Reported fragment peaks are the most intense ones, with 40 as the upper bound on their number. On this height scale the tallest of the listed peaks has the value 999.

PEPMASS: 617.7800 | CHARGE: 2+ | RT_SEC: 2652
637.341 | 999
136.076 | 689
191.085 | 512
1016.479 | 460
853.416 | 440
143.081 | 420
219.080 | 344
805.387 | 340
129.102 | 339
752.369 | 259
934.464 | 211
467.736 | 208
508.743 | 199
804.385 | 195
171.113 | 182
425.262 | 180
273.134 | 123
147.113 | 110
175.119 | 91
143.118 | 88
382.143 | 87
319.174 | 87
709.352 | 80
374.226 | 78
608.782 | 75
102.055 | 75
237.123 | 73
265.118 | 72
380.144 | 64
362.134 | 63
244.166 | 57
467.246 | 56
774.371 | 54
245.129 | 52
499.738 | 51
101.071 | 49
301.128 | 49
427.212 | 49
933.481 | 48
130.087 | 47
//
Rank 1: SMYTDPDHLR
Chance of being right: 99%
Modifications: none | Theoretical neutral mass: 1233.5448 Da | Error: +0.5 ppm | Intensity explained: 62% | Cleavages seen: 6 of 9 | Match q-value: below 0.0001 | Residues whose order the peaks leave open: S1-M2, P6-D7, H8-L9
Explained peaks: 136.076 [immonium Y], 175.119 [y(1)+], 191.085 [a(2)+], 219.080 [b(2)+], 237.123 [internal YT-CO], 265.118 [internal YT], 319.174 [y(5)++], 362.134 [internal YTD-H2O], 380.144 [internal YTD], 382.143 [b(3)+], 425.262 [y(3)+], 427.212 [y(7)++], 499.738 [y(8)-H2O++], 508.743 [y(8)++], 637.341 [y(5)+], 752.369 [y(6)+], 853.416 [y(7)+], 1016.479 [y(8)+]

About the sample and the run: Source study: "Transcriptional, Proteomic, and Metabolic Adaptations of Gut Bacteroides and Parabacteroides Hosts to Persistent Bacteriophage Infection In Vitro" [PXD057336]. The protein sample was treated with trypsin for digestion. Tandem mass spectra were obtained on Orbitrap Exploris 480 by means of HCD fragmentation.